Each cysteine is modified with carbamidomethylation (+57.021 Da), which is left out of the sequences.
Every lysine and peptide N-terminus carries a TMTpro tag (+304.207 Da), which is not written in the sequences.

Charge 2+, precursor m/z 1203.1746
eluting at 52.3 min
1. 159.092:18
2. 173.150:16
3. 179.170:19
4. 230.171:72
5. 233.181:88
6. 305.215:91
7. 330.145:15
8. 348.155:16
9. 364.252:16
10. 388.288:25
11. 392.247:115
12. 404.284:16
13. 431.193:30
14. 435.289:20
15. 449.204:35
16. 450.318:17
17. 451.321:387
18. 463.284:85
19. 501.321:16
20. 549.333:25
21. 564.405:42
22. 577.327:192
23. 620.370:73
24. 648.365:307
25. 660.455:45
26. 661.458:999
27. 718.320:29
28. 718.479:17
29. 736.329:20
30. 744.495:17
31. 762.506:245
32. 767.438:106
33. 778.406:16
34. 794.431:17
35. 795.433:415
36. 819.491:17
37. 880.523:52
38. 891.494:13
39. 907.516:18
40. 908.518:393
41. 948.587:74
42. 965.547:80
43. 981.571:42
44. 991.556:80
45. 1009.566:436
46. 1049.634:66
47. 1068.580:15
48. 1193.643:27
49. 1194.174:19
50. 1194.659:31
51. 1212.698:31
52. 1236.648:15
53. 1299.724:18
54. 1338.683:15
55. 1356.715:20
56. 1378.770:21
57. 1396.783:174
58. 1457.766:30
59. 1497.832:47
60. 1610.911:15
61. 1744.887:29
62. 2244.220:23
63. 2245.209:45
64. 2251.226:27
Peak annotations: y1 +K at 451.321; y2 +L at 564.405; y3 +P at 661.458; y4 +T at 762.506; y5 +W at 948.587; y6 +T at 1049.634; y7 +Y at 1212.698; y8 +S at 1299.724; y9 +P at 1396.783; y10 +T at 1497.832; y11 +L at 1610.911; b1 +S at 392.247; b2 +A at 463.284; b3 +N at 577.327; b4 +A at 648.365; b5 +F at 795.433; b6 +L at 908.518; b7 +T at 1009.566; b9 +PS at 1193.643; b10 +Y at 1356.715; b11 +T at 1457.766; b13 +WT at 1744.887; y4-18 at 744.495; y9-18 at 1378.770; b5-17 at 778.406; b6-17 at 891.494; b7-18 at 991.556; a1 at 364.252; a2 at 435.289; a3 at 549.333; a4 at 620.370; a5 at 767.438; a6 at 880.523; a7 at 981.571; precursor-18^2+ at 1194.174; precursor-17^2+ at 1194.659; int(PSY-18) at 330.145; int(PSY) at 348.155; int(TPSY) at 449.204; int(PSYTWT) at 736.329; immonium W at 159.092; cleaved tag at 305.215
Candidate: SANAFLTPSYTWTPLK, probability 99%
Modifications: only the fixed ones
Formula: C101[13C]14H175N21[15N]4O30
Precursor error: +2.4 ppm
Share of listed intensity explained: 88%
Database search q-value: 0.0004
Species: Homo sapiens
Observed mass: 2404.335 Da
Order not fixed by the main ion series: none

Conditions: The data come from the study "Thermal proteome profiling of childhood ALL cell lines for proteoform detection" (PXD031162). Sample: Homo sapiens. Digested with trypsin. Instrument: Q Exactive HF; fragmentation: HCD.